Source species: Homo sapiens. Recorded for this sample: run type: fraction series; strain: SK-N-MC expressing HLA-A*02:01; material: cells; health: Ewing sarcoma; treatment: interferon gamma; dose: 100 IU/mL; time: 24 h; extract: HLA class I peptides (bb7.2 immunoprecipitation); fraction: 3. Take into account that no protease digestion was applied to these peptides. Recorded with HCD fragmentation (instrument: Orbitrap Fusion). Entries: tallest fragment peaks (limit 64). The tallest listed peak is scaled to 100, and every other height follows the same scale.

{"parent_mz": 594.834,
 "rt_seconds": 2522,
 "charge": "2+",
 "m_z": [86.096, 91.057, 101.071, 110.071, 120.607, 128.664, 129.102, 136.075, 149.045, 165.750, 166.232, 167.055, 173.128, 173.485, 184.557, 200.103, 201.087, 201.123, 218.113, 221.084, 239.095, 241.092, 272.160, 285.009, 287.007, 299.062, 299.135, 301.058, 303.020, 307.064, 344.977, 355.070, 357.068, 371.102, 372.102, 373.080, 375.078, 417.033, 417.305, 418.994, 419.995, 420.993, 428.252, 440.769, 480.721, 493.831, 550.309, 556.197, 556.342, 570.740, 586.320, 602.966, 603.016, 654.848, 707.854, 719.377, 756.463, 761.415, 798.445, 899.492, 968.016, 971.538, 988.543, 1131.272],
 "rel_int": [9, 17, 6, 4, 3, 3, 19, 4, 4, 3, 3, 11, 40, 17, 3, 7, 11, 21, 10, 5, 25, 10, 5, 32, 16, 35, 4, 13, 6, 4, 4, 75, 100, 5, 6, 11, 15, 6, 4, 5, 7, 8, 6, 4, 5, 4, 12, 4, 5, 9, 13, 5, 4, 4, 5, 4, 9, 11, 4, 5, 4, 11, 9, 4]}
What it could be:
1. SLAGVKLSSQQA | 99%
Chemical formula: C50H89N15O18; Calculated monoisotopic mass: 1187.6510 Da; Share of listed intensity explained: 26%; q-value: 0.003; Protein's organism: Homo sapiens; Precursor neutral mass: 1187.653 Da; Stretches of unproven order: S1-L2, G4-V5, L7-S8, S9-Q10
Peak annotations:
218.11  y2
761.42  y7
988.54  y10
201.12  b2
272.16  b3
428.25  b5
556.34  b6
756.46  b8
971.54  b10
550.31  b11++
200.10  y2-H2O
201.09  y2-NH3
899.49  y9-H2O
173.13  a2
586.32  precursor-NH3++
86.10  L/I immonium
101.07  Q immonium